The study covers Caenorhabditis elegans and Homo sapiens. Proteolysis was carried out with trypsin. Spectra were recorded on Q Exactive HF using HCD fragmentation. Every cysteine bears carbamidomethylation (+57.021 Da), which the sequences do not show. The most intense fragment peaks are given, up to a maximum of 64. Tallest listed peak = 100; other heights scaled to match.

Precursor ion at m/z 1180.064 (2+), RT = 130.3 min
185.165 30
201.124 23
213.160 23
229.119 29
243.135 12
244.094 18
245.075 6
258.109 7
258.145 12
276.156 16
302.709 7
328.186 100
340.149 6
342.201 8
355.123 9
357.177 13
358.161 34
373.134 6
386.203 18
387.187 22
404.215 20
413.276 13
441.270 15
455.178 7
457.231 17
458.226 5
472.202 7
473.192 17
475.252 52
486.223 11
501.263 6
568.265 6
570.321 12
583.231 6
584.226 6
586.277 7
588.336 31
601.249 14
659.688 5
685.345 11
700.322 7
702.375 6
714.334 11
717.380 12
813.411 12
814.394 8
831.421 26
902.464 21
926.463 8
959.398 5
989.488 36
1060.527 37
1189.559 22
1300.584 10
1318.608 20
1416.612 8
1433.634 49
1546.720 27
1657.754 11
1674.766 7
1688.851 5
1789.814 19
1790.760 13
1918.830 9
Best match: VIDLEDQLDEEASANELAQEK 99%
Intensity explained: 86%
Backbone bonds with an ion: 18 of 20
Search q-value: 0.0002
Protein match: Non-muscle myosin heavy chain II (nmy-2, Q22869)
Position in protein: 1745-1765
Species: Caenorhabditis elegans
Annotation: y2 (276.156), y3 (404.215), y4 (475.252), y5 (588.336), y6 (717.380), y7 (831.421), y8 (902.464), y9 (989.488), y10 (1060.527), y11 (1189.559), y12 (1318.608), y13 (1433.634), y14 (1546.720), y15 (1674.766), y16 (1789.814), y17 (1918.830), b2 (213.160), b3 (328.186), b4 (441.270), b5 (570.321), b6 (685.345), b7 (813.411), y2-H2O (258.145), y3-H2O (386.203), y3-NH3 (387.187), y4-NH3 (458.226), y7-NH3 (814.394), y11-H2O++ (586.277), y12-H2O (1300.584), y13-NH3 (1416.612), y15-NH3 (1657.754), a2 (185.165), a4 (413.276), internal ID-CO (201.124), internal ID (229.119), internal LE (243.135), internal DQ (244.094), internal ED (245.075), internal QE (258.109), internal DLE-H2O (340.149), internal IDL (342.201), internal EDQ-H2O (355.123), internal DQL (357.177), internal DLE (358.161), internal EDQ (373.134), internal DQLD (472.202), internal LEDQ (486.223)